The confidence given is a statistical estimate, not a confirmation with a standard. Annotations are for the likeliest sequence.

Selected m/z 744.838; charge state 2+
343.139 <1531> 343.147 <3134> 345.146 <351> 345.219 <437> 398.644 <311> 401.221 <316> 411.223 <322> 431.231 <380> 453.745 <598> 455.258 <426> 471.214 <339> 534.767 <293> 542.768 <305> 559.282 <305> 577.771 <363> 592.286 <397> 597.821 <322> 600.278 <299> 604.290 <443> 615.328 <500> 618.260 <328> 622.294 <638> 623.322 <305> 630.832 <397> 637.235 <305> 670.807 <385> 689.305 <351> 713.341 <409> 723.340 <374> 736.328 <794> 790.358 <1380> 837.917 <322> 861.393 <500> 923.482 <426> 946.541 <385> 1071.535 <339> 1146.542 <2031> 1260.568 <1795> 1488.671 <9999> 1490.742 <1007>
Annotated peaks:
m/z 604.290: y4
m/z 790.358: y5
m/z 861.393: y6
m/z 1146.542: y9
m/z 1260.568: y10
m/z 343.147: b3
m/z 736.328: prec-NH3++
m/z 1488.671: prec
Leading candidate: PMNPTSAWENWR - 0.85
Modified residues: none; Chemical formula: C66H93N19O19S; Calculated mass: 1487.6616 Da; Cleavages seen: 5 of 11; Protein: Methyltransferase (CCNA_00558, A0A0H3C502); Protein's organism: Caulobacter vibrioides

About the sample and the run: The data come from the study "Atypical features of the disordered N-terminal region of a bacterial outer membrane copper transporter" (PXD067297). Biological source: Caulobacter vibrioides NA1000. Caulobacter vibrioides strains with mutated or truncated PcoB (outer membrane copper transporter) and PcoA were compared by proteomics of periplasmic/outer membrane fractions. The study asks how the PcoB N-terminal domain affects PcoA and PcoB abundance and stability. Protease for the digest: trypsin. Instrument used: timsTOF Pro.